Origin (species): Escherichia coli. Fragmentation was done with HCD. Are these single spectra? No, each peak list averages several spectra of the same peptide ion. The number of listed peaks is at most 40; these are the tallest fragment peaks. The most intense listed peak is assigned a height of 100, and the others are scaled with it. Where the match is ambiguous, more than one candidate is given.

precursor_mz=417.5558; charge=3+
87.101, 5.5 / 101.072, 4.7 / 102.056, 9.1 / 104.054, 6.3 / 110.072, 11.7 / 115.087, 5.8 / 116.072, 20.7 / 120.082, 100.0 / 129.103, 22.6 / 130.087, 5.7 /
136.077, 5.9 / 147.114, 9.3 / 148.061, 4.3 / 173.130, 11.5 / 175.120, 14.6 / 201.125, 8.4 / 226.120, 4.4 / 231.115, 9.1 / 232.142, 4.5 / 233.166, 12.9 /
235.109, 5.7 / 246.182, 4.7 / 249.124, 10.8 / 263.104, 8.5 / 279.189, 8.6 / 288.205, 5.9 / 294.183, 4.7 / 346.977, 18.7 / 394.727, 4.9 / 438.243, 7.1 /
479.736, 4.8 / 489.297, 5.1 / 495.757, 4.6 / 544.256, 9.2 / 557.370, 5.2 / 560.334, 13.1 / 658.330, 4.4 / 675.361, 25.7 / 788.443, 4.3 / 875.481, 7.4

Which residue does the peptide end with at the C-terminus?
Lysine, written K.

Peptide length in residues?
A total of 10 residues.

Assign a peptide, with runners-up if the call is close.
* LFDSIDAWRK (prob. 99%)

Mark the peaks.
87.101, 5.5 unassigned / 101.072, 4.7 unassigned / 102.056, 9.1 unassigned / 104.054, 6.3 unassigned / 110.072, 11.7 unassigned / 115.087, 5.8 unassigned / 116.072, 20.7 unassigned / 120.082, 100.0 imm F / 129.103, 22.6 y1-H2O / 130.087, 5.7 y1-NH3 /
136.077, 5.9 unassigned / 147.114, 9.3 y1 / 148.061, 4.3 unassigned / 173.130, 11.5 int SI-CO / 175.120, 14.6 unassigned / 201.125, 8.4 int SI / 226.120, 4.4 unassigned / 231.115, 9.1 unassigned / 232.142, 4.5 unassigned / 233.166, 12.9 a2 /
235.109, 5.7 int FD-CO / 246.182, 4.7 unassigned / 249.124, 10.8 unassigned / 263.104, 8.5 int FD / 279.189, 8.6 unassigned / 288.205, 5.9 unassigned / 294.183, 4.7 unassigned / 346.977, 18.7 unassigned / 394.727, 4.9 y6++ / 438.243, 7.1 y7++ /
479.736, 4.8 unassigned / 489.297, 5.1 y3 / 495.757, 4.6 y8++ / 544.256, 9.2 unassigned / 557.370, 5.2 unassigned / 560.334, 13.1 y4 / 658.330, 4.4 y5-NH3 / 675.361, 25.7 y5 / 788.443, 4.3 y6 / 875.481, 7.4 y7

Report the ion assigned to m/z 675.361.
Assignment for m/z 675.361: y5, i.e. the last 5 residues (DAWRK), charge 1+.